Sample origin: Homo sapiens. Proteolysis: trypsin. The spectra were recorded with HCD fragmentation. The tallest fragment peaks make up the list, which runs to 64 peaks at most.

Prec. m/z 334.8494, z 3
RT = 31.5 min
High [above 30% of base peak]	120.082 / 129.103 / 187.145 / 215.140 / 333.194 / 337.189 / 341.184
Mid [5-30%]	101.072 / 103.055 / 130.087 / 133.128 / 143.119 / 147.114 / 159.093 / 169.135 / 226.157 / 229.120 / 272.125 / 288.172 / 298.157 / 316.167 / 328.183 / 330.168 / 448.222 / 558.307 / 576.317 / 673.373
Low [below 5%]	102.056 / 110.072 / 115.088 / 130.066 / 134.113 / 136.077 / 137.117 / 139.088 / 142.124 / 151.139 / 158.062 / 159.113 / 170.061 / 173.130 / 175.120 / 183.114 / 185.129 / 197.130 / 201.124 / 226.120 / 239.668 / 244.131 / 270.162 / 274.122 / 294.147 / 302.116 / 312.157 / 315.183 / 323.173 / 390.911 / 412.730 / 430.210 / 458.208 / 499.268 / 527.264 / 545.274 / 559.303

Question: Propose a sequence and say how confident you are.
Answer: TLDPKDWK, probability 99%

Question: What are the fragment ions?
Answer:
  129.103 y1-H2O
  130.087 y1-NH3
  147.114 y1
  159.093 imm W
  187.145 a2
  197.130 b2-H2O
  201.124 int LD-CO
  215.140 b2
  226.157 int PK
  229.120 int LD
  244.131 int KD
  274.122 int DW-CO
  302.116 int DW
  312.157 b3-H2O
  315.183 y2-H2O
  316.167 y2-NH3
  328.183 y5-H2O++
  330.168 b3
  333.194 y2
  337.189 y5++
  341.184 int DPK
  430.210 y3-H2O
  448.222 y3
  527.264 int PKDW
  558.307 y4-H2O
  576.317 y4
  673.373 y5

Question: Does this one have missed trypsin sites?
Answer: No cut occurred after K5, so the count is 1.

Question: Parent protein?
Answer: DnaJ homolog subfamily C member 2 (DNAJC2, Q99543), residues 78 to 85.